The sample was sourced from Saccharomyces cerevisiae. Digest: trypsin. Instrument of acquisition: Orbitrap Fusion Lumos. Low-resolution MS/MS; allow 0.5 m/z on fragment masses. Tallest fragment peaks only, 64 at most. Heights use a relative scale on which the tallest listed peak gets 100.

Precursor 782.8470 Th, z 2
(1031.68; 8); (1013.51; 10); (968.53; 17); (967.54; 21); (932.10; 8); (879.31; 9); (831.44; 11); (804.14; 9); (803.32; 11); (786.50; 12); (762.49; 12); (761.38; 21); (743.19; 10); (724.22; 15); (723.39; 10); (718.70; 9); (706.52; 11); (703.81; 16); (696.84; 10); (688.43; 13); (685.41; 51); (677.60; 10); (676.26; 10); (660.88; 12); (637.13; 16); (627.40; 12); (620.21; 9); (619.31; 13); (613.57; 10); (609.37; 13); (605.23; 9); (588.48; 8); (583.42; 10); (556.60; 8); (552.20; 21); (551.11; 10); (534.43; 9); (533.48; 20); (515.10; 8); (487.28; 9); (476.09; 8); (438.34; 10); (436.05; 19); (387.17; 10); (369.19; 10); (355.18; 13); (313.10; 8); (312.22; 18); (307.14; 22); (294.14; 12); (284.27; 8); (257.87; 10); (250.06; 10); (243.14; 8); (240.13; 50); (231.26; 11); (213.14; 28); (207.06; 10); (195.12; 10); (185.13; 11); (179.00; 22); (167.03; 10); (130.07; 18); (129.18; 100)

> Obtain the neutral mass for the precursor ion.
In daltons, 1563.679, from (m/z − 1.00728) × 2.

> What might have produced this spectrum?
1. ETVGIHS(ph)PIDEKC(cam), 99%

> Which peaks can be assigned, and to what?
179.00 y1; 213.14 b2-H2O; 307.14 y2; 312.22 b3-H2O; 369.19 b4-H2O; 387.17 b4; 436.05 y3; 551.11 y4; 619.31 b6-H2O; 637.13 b6; 761.38 y6; 762.49 y6 13C; 803.32 b8-H3PO4; 967.54 y8-H3PO4

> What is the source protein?
Cysteine protease ATG4 (ATG4, P53867), residues 482 to 494.